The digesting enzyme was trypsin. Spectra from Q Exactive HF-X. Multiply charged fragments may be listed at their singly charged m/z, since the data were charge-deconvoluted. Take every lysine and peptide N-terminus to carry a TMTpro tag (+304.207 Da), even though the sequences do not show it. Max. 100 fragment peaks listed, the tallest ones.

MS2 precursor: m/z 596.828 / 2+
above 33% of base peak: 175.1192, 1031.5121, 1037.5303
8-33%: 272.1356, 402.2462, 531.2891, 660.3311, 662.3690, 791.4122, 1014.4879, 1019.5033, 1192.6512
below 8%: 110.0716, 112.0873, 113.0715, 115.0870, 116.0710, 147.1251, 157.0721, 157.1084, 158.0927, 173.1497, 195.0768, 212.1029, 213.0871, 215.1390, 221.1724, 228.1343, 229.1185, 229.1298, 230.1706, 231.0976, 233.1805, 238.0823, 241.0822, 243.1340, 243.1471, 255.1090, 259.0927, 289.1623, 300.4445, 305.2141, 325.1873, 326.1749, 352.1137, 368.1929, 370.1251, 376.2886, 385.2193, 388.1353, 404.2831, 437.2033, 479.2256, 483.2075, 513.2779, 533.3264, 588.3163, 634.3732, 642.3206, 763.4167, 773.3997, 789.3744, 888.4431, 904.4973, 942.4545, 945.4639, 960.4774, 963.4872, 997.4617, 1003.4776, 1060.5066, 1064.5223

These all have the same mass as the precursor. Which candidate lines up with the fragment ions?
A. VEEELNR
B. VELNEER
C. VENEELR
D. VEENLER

Option A: VEEELNR.

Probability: 0.99
Explained peaks:
m/z 175.1192: y1 +R
m/z 289.1623: y2 +N
m/z 402.2462: y3 +L
m/z 531.2891: y4 +E
m/z 660.3311: y5 +E
m/z 789.3744: y6 +E
m/z 404.2831: b1 +V
m/z 533.3264: b2 +E
m/z 662.3690: b3 +E
m/z 791.4122: b4 +E
m/z 904.4973: b5 +L
m/z 157.1084: y1-H2O
m/z 158.0927: y1-NH3
m/z 272.1356: y2-NH3
m/z 385.2193: y3-NH3
m/z 513.2779: y4-H2O
m/z 642.3206: y5-H2O
m/z 773.3997: b4-H2O
m/z 376.2886: a1
m/z 634.3732: a3
m/z 763.4167: a4
m/z 588.3163: parent-NH3^2
m/z 1192.6512: parent
m/z 370.1251: internal EEE-H2O
m/z 388.1353: internal EEE
m/z 112.0873: imm(R-NH3)
m/z 305.2141: whole tag